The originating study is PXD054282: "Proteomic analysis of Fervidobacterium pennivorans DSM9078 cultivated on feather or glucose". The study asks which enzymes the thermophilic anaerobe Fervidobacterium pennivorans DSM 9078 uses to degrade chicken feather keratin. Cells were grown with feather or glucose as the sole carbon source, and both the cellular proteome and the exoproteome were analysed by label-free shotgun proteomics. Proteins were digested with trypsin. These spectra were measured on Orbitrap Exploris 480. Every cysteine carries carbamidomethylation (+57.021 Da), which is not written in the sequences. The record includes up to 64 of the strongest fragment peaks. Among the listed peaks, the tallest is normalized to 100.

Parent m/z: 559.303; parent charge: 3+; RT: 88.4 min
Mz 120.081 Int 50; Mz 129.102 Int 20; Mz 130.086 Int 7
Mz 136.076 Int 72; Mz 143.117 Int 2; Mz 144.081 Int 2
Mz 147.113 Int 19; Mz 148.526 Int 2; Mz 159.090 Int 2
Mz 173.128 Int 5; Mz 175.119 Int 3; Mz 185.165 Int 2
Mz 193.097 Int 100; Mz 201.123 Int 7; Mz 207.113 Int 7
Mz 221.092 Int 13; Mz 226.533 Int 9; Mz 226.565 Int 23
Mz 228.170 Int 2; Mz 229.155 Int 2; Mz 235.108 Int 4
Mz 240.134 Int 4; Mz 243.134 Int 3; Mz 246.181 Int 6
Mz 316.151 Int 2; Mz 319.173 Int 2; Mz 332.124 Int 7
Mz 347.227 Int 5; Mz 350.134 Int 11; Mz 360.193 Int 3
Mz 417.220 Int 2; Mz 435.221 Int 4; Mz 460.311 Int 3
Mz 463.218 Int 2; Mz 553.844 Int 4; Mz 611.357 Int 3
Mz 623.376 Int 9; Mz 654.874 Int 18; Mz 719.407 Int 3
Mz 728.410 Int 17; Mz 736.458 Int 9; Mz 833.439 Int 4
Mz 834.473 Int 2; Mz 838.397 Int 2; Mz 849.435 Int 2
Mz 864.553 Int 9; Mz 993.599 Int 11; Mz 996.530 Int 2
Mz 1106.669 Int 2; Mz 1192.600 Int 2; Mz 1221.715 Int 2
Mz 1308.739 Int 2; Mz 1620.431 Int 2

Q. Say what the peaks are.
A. 120.08 [imm. F] | 129.10 [y1-H2O] | 130.09 [y1-NH3] | 136.08 [imm. Y] | 147.11 [y1] | 173.13 [TV-CO internal] | 193.10 [a2] | 201.12 [TV internal] | 207.11 [FS-CO internal] | 221.09 [b2] | 228.17 [y2-H2O] | 229.16 [y2-NH3] | 235.11 [FS internal] | 243.13 [IE internal] | 246.18 [y2] | 316.15 [SDI internal] | 332.12 [FSD-H2O internal] | 347.23 [y3] | 350.13 [FSD internal] | 460.31 [y4] | 463.22 [FSDI internal] | 553.84 [y9++] | 611.36 [y10++] | 623.38 [y5] | 654.87 [y11++] | 719.41 [y12-H2O++] | 728.41 [y12++] | 736.46 [y6] | 864.55 [y7] | 993.60 [y8] | 1221.72 [y10] | 1308.74 [y11]

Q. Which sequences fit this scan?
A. GYFSDIEKIYLTVK (prob. 0.99)